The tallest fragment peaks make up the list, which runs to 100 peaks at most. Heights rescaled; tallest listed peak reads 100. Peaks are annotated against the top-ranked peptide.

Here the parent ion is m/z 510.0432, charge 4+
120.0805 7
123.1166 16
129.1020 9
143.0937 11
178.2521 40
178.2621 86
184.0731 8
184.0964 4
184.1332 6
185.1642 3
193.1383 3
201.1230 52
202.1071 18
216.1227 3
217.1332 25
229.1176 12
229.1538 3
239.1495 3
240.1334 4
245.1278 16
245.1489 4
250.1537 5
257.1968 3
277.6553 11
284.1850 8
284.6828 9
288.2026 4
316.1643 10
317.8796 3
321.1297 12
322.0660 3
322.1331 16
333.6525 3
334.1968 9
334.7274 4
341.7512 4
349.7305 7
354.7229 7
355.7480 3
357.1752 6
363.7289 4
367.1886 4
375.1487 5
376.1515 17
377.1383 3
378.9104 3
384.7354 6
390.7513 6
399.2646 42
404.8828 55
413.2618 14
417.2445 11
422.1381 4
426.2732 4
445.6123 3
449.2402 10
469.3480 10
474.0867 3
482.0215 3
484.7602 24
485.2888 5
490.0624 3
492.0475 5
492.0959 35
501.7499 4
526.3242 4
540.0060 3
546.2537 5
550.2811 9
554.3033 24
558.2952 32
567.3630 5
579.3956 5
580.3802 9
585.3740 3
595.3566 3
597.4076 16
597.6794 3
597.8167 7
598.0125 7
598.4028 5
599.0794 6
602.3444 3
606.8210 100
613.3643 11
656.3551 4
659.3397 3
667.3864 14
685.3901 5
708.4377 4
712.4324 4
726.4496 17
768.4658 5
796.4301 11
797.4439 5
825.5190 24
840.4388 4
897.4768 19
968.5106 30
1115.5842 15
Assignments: y(2) +RL = 288.20, y(3) +E = 417.24, y(4) +H = 554.30, y(4)^2 = 277.66, y(5) +L = 667.39, y(5)^2 = 334.20, y(6) +E = 796.43, y(7) +T = 897.48, y(7)^2 = 449.24, y(8) +A = 968.51, y(8)^2 = 484.76, y(9) +F = 1115.58, y(9)^2 = 558.30, y(10)^2 +P = 606.82, y(10)^3 = 404.88, y(11)^2 +V = 656.36, b(2) +DL = 229.12, b(3) +Q = 357.18, b(5) +KK = 613.36, b(6) +L = 726.45, b(6)^2 = 363.73, b(7) +V = 825.52, b(7)^2 = 413.26, y(10)-18^2 = 597.82, b(5)-18 = 595.36, b(6)-18 = 708.44, b(6)-18^2 = 354.72, a(2) = 201.12, a(5) = 585.37, internal PF-28 = 217.13, internal PF = 245.13, internal KK = 257.20, internal PFA = 316.16, internal KKLV = 469.35, internal PFATE = 546.25, internal PFATEL = 659.34, imm. F = 120.08
ID: DLQKKLVPFATELHERL - near certain, 99%
Modified residues: none; Molecular formula: C93H153N25O26; Calculated mass: 2036.1419 Da; Share of listed intensity explained: 53%; Backbone bonds with an ion: 13 of 16; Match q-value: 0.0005; Order taken from the database: D1-L2, R16-L17

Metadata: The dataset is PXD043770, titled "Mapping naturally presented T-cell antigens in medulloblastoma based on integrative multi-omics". The sample was obtained from Homo sapiens. Immunopeptidomics atlas of medulloblastoma: HLA class I and class II peptides were immunoprecipitated from tumors of patients and sequenced by LC-MS/MS to find tumor-associated antigens, compared against a benign immunopeptidome database and integrated with transcriptomic and epigenetic data. Each tumor gives HLA class I and, for some, class II eluates, often with repeated injections. Conditions of this sample: material: brain tumor tissue; clinical group: medulloblastoma; extract: HLA class II immunoprecipitation (Tü39 and L243). The spectra come from peptides that were not subjected to protease digestion. The instrument in this experiment was Orbitrap Fusion Lumos; ions were fragmented by HCD.